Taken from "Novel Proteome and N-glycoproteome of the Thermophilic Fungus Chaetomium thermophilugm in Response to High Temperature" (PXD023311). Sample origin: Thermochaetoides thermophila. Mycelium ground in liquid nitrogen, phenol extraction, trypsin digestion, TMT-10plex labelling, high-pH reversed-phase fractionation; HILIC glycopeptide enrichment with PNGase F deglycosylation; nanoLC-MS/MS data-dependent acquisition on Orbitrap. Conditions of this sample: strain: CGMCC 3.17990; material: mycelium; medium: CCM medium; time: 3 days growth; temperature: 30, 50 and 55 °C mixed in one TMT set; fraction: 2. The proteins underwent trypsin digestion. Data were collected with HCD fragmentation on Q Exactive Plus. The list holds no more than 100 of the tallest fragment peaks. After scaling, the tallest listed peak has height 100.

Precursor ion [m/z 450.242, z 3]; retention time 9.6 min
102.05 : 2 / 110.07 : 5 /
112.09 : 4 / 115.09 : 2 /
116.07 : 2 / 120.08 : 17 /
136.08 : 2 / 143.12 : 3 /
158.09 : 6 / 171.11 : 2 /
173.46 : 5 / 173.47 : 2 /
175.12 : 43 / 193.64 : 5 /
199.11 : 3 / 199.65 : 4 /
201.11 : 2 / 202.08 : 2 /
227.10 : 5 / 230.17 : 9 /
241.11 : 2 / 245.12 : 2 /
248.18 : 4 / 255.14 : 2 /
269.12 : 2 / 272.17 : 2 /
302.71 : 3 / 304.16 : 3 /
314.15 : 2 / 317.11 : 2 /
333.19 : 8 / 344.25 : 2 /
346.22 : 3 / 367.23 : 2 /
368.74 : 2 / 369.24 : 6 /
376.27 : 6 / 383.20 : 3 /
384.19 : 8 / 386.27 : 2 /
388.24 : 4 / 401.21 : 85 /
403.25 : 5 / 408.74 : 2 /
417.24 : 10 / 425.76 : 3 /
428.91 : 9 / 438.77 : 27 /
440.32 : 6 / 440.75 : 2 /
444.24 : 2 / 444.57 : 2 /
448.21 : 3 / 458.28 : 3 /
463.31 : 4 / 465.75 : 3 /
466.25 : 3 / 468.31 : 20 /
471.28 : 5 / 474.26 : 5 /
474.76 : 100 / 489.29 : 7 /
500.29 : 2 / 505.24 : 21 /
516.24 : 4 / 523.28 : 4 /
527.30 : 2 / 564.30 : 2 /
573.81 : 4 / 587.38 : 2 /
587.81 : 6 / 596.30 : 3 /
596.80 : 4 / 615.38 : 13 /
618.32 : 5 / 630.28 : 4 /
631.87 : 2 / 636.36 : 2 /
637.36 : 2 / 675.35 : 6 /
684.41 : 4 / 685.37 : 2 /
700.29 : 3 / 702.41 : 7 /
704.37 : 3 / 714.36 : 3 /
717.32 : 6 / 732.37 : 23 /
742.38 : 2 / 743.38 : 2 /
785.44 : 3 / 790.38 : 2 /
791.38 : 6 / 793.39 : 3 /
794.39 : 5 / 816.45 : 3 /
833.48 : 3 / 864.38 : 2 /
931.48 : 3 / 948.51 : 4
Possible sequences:
1. (+229.16)-RVFSNDPER, 0.99
Formula: C55[13C]4H94N17[15N]O18; Intensity explained: 60%; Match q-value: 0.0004; Protein match: Probable alpha/beta-glucosidase agdC (CTHT_0050770, G0SD45); Location: 329-337; Order not fixed by the main ion series: none
Annotated peaks: y1 175.12; y2 304.16; y3 401.21; y3(2+) 201.11; y4 516.24; y5 630.28; y6 717.32; y7 864.38; b1 386.27; b1(2+) 193.64; b5 833.48; b5(2+) 417.24; b6 948.51; b6(2+) 474.76; b7(2+) 523.28; b8(2+) 587.81; y1-NH3 158.09; y3-H2O 383.20; y3-NH3 384.19; y6-NH3 700.29; b2-NH3 468.31; b3-NH3 615.38; b4-NH3 702.41; b5-NH3 816.45; b5-NH3(2+) 408.74; b6-NH3 931.48; b6-H2O(2+) 465.75; b6-NH3(2+) 466.25; parent-H2O(3+) 444.24; parent-NH3(3+) 444.57; PE-CO internal 199.11; SN internal 202.08; PE internal 227.10; SND internal 317.11; imm E 102.05; imm R-NH3 112.09; imm F 120.08; whole tag 230.17